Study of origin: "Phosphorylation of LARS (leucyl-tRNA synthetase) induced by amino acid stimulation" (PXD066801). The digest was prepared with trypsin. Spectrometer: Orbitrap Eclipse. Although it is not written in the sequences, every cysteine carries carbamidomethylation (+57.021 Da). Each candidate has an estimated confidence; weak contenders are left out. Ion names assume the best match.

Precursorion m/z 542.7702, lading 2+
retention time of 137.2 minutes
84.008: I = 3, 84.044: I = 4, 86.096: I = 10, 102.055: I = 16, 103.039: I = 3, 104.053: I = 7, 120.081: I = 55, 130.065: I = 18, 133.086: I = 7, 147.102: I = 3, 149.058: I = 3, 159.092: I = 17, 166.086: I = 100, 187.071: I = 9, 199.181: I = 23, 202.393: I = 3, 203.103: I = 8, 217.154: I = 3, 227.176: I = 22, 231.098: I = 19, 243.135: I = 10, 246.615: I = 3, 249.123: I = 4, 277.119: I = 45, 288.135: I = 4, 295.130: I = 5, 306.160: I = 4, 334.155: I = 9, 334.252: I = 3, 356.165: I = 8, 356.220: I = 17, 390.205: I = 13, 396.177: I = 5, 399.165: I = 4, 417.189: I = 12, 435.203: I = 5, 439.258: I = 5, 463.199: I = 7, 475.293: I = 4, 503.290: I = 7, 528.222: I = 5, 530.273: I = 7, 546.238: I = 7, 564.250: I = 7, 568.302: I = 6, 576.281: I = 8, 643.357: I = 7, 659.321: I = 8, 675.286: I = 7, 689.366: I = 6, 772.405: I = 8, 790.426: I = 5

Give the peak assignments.
166.086 [y1], 295.130 [y2], 396.177 [y3], 227.176 [b2], 356.220 [b3], 503.290 [b4], 689.366 [b5], 790.426 [b6], 277.119 [y2-H2O], 564.250 [y4-H2O], 772.405 [b6-H2O], 199.181 [a2], 475.293 [a4], 203.103 [int TE-CO], 231.098 [int TE], 243.135 [int LE], 288.135 [int WT], 306.160 [int FW-CO], 334.155 [int FW], 390.205 [int LEF], 435.203 [int FWT], 463.199 [int EFW], 576.281 [int LEFW], 84.044 [immonium E-H2O], 86.096 [immonium L/I], 102.055 [immonium E], 120.081 [immonium F], 159.092 [immonium W]

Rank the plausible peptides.
ILEFWTEF, almost certain, 99%

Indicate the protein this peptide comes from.
Isoleucine--tRNA ligase, cytoplasmic (IARS1, P41252), residues 18 to 25.

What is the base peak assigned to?
Ion: y1. m/z: 166.086. Corresponds to the last residue (F), charge 1+.